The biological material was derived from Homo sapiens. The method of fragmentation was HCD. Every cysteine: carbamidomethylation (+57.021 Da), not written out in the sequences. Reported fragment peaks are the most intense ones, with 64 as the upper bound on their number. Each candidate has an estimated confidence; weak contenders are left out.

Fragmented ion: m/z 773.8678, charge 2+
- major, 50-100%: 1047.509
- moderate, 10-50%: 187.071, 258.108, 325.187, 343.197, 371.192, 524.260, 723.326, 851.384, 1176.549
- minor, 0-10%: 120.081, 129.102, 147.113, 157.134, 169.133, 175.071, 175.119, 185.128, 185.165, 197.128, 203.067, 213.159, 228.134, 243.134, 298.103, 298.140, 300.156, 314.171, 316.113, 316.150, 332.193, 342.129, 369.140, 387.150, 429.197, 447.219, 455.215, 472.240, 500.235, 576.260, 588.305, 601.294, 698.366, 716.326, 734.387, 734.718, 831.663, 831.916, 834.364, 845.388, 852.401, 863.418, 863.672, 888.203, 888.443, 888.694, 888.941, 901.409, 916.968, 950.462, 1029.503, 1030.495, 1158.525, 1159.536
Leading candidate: ADALEPVQFEDGQK
Assignment confidence: very likely
Runners-up: none
Formula: C67H103N17O25
Theoretical neutral mass: 1545.7311 Da
Precursor mass error: -6.5 ppm
Share of listed intensity explained: 72%
Source protein: cAMP-dependent protein kinase type I-alpha regulatory subunit (PRKAR1A, P10644)
Protein positions: 268-281
Precursor neutral mass: 1545.721 Da
Stretches of unproven order: A1-D2, G12-Q13
Labelled peaks:
120.081,imm(F)
129.102,y1-H2O
147.113,y1
157.134,int(AL-CO)
169.133,int(PV-CO)
185.128,int(AL)
187.071,b2
197.128,int(PV)
228.134,int(VQ)
243.134,int(LE)
258.108,b3
300.156,int(DAL)
314.171,int(ALE)
325.187,int(PVQ)
332.193,y3
343.197,a4
371.192,b4
429.197,int(DALE)
447.219,y4
472.240,a5
500.235,b5
524.260,y9++
576.260,y5
601.294,int(PVQFE)
716.326,int(PVQFED)
723.326,y6
834.364,y7-NH3
851.384,y7
950.462,y8
1029.503,y9-H2O
1047.509,y9
1159.536,y10-NH3
1176.549,y10